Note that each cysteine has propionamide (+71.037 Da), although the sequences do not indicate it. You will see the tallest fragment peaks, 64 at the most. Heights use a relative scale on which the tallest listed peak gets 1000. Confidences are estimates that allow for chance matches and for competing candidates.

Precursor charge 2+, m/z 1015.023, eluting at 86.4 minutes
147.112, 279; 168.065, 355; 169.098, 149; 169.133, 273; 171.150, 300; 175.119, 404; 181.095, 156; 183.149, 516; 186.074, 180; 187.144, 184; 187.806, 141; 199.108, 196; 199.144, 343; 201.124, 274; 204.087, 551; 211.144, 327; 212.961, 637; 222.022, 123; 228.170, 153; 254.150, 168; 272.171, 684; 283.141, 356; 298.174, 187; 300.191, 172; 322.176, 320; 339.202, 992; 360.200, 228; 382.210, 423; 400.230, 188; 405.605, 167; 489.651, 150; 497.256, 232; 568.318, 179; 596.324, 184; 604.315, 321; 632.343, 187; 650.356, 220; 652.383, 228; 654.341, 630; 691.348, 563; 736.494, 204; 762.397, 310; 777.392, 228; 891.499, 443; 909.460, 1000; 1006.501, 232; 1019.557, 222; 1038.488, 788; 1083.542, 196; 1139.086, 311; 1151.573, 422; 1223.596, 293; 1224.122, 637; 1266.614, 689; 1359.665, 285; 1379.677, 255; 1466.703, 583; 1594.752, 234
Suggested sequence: (-17.03)-QIPLQSLDLEFASGFQPR
Confidence in the match: near certain, 99%
Lower-ranked matches: none found
Calculated monoisotopic mass: 2028.0316 Da | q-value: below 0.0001 | From protein: ER membrane protein complex subunit 1 (EMC1, A0A3Q1M901) | Order not fixed by the main ion series: Q1-P3, L4-Q5, G14-F15
Assigned peaks: 175.119: y1 | 272.171: y2 | 322.176: b3 | 339.202: internal-PLQ | 400.230: y3 | 604.315: y5 | 632.343: b6-18 | 650.356: b6 | 654.341: internal-PLQSLD | 691.348: y6 | 762.397: y7 | 909.460: y8 | 1006.501: p-17(2+) | 1038.488: y9 | 1151.573: y10 | 1266.614: y11 | 1379.677: y12 | 1466.703: y13

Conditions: Species of origin: Bos taurus. Conditions of this sample: strain: German Holstein; material: kidney cortex and medulla; medium: total mixed ration, 15% crude protein. Proteins were subjected to digestion with trypsin. Which instrument? Q Exactive HF.